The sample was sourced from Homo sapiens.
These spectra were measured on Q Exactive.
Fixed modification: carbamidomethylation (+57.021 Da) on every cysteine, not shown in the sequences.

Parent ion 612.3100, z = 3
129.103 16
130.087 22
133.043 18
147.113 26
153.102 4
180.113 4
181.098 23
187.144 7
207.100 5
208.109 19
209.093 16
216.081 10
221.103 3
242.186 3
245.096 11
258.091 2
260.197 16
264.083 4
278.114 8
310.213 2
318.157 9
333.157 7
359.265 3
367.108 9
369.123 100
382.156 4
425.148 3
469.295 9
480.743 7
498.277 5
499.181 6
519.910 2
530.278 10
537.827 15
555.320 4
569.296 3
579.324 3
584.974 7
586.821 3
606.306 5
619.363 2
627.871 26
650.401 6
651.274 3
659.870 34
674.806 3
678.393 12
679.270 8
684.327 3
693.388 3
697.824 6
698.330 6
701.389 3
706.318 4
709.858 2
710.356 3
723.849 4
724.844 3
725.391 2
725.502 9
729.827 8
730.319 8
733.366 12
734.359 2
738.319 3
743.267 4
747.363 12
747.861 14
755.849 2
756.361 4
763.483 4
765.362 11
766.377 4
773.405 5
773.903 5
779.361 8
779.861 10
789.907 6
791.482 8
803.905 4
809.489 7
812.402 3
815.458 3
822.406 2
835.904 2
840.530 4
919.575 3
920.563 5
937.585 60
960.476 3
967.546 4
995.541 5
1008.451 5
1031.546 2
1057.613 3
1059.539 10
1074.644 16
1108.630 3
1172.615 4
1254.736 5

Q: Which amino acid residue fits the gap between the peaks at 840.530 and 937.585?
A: Subtraction gives 97.055, which matches the residue mass of proline (P) (97.053).

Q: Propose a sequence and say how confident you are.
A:
* QPCMPM[+15.9949]HPDRPLVIK (99%)

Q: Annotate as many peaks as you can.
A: 369.123 b3-NH3 | 937.585 y8 | 659.870 y11²⁺ | 627.871 y11-CH4SO²⁺ | 147.113 y1 | 130.087 y1-NH3 | 208.109 b2-H2O | 133.043 imm C(cam) | 209.093 b2-NH3 | 1074.644 y9 | 129.103 y1-H2O | 260.197 y2 | 537.827 y9²⁺ | 678.393 int(PDRPLV) | 245.096 int(PM[+15.9949]) | 779.861 b13-NH3²⁺ | 469.295 y8²⁺ | 725.502 y6 | 730.319 b12-NH3²⁺ | 729.827 b12-H2O²⁺ | 779.361 b13-H2O²⁺ | 499.181 b4-H2O | 920.563 y8-NH3 | 606.306 prec-H2O³⁺ | 1254.736 y11-CH4SO | 382.156 int(PM[+15.9949]H) | 840.530 y7 | 743.267 b6-H2O | 359.265 y3 | 242.186 y2-H2O | 693.388 y12-CH4SO²⁺ | 919.575 y8-H2O | 579.324 int(PDRPL) | 1057.613 y9-NH3 | 725.391 y12²⁺ | 835.904 b14-H2O²⁺ | 310.213 int(PLV) | 258.091 int(PC)